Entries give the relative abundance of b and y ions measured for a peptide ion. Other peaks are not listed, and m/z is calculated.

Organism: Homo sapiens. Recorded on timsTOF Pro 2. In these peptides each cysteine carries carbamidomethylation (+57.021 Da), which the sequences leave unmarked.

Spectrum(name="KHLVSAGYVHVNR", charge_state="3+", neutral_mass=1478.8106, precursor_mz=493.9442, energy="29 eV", masses=[263.148, 379.245, 388.230, 478.314, 501.759, 525.289, 551.294, 565.346, 607.836, 624.358, 636.383, 676.365, 693.404, 787.421, 844.442, 856.468, 915.480, 1002.512, 1101.580], heights=[999, 616, 540, 561, 828, 233, 630, 500, 588, 410, 486, 520, 568, 349, 452, 137, 315, 294, 198], ion=["y_4²⁺", "b_3", "y_3", "b_4", "y_9²⁺", "y_4", "y_10²⁺", "b_5", "y_11²⁺", "y_5", "b_6", "y_12²⁺", "b_7", "y_6", "y_7", "b_8", "y_8", "y_9", "y_10"])

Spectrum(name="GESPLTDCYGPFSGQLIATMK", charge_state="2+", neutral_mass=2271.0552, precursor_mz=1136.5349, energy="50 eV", masses=[379.201, 450.238, 484.240, 563.322, 585.288, 676.406, 700.315, 804.465, 860.345, 861.486, 948.518, 1023.409, 1080.430, 1192.639, 1249.661, 1411.583, 1412.724, 1687.782], heights=[657, 744, 852, 349, 771, 67, 999, 409, 349, 335, 429, 724, 349, 134, 369, 329, 201, 389], ion=["y_3", "y_4", "b_5", "y_5", "b_6", "y_6", "b_7", "y_7", "b_8", "y_8", "y_9", "b_9", "b_10", "y_11", "y_12", "b_13", "y_13", "y_15"])

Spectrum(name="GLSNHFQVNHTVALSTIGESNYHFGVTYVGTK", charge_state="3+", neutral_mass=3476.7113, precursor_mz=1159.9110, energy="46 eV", masses=[305.182, 404.250, 567.776, 656.315, 759.894, 853.934, 1108.579, 1185.577, 1235.592, 1241.124, 1254.107, 1271.642, 1327.641, 1334.660], heights=[803, 264, 911, 950, 911, 539, 617, 607, 88, 705, 999, 509, 705, 529], ion=["y_3", "y_4", "b_10²⁺", "b_6", "b_14²⁺", "b_16²⁺", "y_10", "b_22²⁺", "b_11", "y_23²⁺", "b_23²⁺", "y_11", "b_24²⁺", "b_12"])

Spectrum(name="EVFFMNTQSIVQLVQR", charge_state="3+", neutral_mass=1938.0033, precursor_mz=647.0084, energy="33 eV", masses=[303.178, 322.198, 371.732, 376.187, 402.246, 515.330, 523.255, 535.819, 643.365, 643.389, 654.296, 708.885, 742.457, 768.339, 782.419, 855.541, 855.953, 869.386, 942.573, 997.445, 1070.632, 1084.477, 1416.763], heights=[196, 105, 172, 86, 90, 169, 134, 93, 10, 378, 80, 108, 999, 85, 108, 77, 90, 101, 188, 41, 108, 71, 45], ion=["y_2", "y_5²⁺", "y_6²⁺", "b_3", "y_3", "y_4", "b_4", "y_9²⁺", "y_11²⁺", "y_5", "b_5", "y_12²⁺", "y_6", "b_6", "y_13²⁺", "y_7", "y_14²⁺", "b_7", "y_8", "b_8", "y_9", "b_9", "y_12"])

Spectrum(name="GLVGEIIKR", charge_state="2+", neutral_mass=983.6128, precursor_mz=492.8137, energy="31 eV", masses=[303.214, 416.298, 456.245, 529.382, 658.425, 715.446, 814.515], heights=[168, 494, 204, 204, 336, 938, 999], ion=["y_2", "y_3", "b_5", "y_4", "y_5", "y_6", "y_7"])

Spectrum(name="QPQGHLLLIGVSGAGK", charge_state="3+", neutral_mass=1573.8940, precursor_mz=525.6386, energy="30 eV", masses=[275.171, 332.193, 344.703, 419.225, 444.259, 500.801, 518.293, 548.258, 575.315, 611.369, 661.342, 688.399, 774.426, 801.483, 887.510, 914.567, 1027.651], heights=[265, 498, 594, 413, 398, 262, 195, 280, 549, 369, 214, 999, 229, 623, 258, 251, 33], ion=["y_3", "y_4", "y_8²⁺", "y_5", "b_8²⁺", "b_9²⁺", "y_6", "b_5", "y_7", "y_13²⁺", "b_6", "y_8", "b_7", "y_9", "b_8", "y_10", "y_11"])

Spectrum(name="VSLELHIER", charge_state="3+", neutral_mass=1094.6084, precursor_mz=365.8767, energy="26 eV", masses=[277.656, 304.162, 398.719, 417.246, 455.261, 498.777, 554.305, 667.389, 796.431, 909.515, 921.504], heights=[679, 611, 801, 518, 709, 55, 728, 450, 999, 389, 55], ion=["y_4²⁺", "y_2", "y_6²⁺", "y_3", "y_7²⁺", "y_8²⁺", "y_4", "y_5", "y_6", "y_7", "b_8"])

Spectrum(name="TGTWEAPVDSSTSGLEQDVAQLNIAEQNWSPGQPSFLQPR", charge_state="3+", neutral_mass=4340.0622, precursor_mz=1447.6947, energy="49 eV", masses=[646.283, 842.404, 844.468, 957.431, 1035.014, 1126.600, 1213.632, 1618.723], heights=[544, 999, 188, 574, 702, 524, 317, 208], ion=["b_6", "b_8", "y_7", "b_9", "y_18²⁺", "y_10", "y_11", "b_16"])

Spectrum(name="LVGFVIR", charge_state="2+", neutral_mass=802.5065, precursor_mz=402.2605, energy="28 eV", masses=[270.181, 288.203, 387.271, 417.250, 516.318, 534.340, 591.361, 690.430], heights=[270, 158, 106, 97, 136, 108, 999, 338], ion=["b_3", "y_2", "y_3", "b_4", "b_5", "y_4", "y_5", "y_6"])

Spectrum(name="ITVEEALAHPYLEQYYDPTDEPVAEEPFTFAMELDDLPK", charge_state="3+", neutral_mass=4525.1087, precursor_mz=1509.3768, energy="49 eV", masses=[587.304, 829.430, 926.937, 1024.998, 1031.508, 1089.519, 1337.632, 1502.193, 1523.745, 1651.752], heights=[398, 469, 999, 690, 265, 583, 831, 186, 300, 80], ion=["y_5", "y_7", "y_16²⁺", "y_18²⁺", "y_9", "y_19²⁺", "b_23²⁺", "b_26²⁺", "y_13", "y_28²⁺"])

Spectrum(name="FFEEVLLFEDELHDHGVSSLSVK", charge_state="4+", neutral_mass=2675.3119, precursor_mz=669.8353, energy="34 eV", masses=[620.361, 652.298, 704.365, 761.878, 765.382, 826.400, 899.934, 1062.552, 1651.792], heights=[430, 887, 999, 924, 514, 187, 906, 681, 84], ion=["y_6", "b_5", "y_13²⁺", "y_14²⁺", "b_6", "y_15²⁺", "y_16²⁺", "y_19²⁺", "y_15"])

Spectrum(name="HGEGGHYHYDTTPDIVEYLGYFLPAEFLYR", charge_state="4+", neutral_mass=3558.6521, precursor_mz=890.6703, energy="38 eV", masses=[191.079, 448.237, 678.274, 744.898, 784.313, 840.856, 895.467, 954.911, 1008.551, 1036.443, 1121.495, 1155.620, 1318.683, 1333.103, 1375.704], heights=[56, 693, 662, 381, 999, 724, 244, 381, 450, 350, 593, 244, 56, 406, 375], ion=["b_4²⁺", "y_7²⁺", "b_12²⁺", "y_12²⁺", "b_14²⁺", "b_15²⁺", "y_7", "b_17²⁺", "y_8", "b_18²⁺", "b_20²⁺", "y_9", "y_10", "b_23²⁺", "y_11"])

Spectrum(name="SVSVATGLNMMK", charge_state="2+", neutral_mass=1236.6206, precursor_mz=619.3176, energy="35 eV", masses=[274.140, 373.208, 409.194, 523.237, 545.293, 602.314, 636.321, 693.342, 794.390, 865.427, 964.495, 1051.527], heights=[546, 330, 290, 314, 595, 400, 281, 546, 999, 660, 232, 991], ion=["b_3", "b_4", "y_3", "y_4", "b_6", "b_7", "y_5", "y_6", "y_7", "y_8", "y_9", "y_10"])

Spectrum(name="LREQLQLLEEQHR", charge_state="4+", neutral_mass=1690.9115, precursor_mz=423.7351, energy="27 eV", masses=[349.664, 399.235, 406.206, 440.236, 527.294, 569.279, 640.378, 698.322, 768.436, 811.406, 924.490], heights=[577, 400, 348, 444, 733, 733, 866, 999, 777, 947, 333], ion=["y_5²⁺", "b_3", "y_6²⁺", "y_3", "b_4", "y_4", "b_5", "y_5", "b_6", "y_6", "y_7"])